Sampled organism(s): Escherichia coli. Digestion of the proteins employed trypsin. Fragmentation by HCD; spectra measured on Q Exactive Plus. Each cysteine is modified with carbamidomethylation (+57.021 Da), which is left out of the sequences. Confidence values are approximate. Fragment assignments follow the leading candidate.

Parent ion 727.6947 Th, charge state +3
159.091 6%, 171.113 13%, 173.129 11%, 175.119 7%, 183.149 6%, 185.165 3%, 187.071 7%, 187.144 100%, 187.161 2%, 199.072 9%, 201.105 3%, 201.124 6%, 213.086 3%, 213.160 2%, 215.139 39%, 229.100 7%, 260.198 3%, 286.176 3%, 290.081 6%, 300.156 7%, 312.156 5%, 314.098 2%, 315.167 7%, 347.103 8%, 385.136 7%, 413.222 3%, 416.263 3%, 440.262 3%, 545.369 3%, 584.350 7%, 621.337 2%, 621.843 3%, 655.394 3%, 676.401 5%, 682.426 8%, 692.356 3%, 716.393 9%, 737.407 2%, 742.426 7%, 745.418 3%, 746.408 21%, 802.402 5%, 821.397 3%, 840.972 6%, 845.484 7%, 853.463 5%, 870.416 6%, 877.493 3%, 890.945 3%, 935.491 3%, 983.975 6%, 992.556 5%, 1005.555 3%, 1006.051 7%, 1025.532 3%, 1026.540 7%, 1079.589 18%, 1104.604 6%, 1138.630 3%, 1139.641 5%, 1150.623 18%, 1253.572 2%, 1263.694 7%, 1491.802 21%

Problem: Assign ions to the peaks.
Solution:
m/z 187.144: y3++
m/z 215.139: b2
m/z 746.408: y13++
m/z 1491.802: y13
m/z 1150.623: y10
m/z 1079.589: y9
m/z 682.426: y6
m/z 347.103: internal ADC
m/z 187.071: internal AD
m/z 845.484: y7
m/z 300.156: internal LAD
m/z 229.100: internal PM
m/z 1263.694: y11
m/z 290.081: internal CE
m/z 983.975: y17++
m/z 992.556: y8
m/z 413.222: internal PMLA
m/z 890.945: y15++
m/z 260.198: y2
m/z 201.105: internal PM-CO
m/z 286.176: b3
m/z 545.369: y5
m/z 737.407: y13-H2O++

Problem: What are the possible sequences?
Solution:
1. TLADCEPMLASFYHATLLK (99%)

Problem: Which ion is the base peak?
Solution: m/z 187.144 corresponds to y3++, i.e. the last 3 residues (LLK), charge 2+.

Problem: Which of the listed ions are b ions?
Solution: b2 and b3.

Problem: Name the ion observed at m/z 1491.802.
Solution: m/z 1491.802 = y13; the last 13 residues (PMLASFYHATLLK), charge 1+.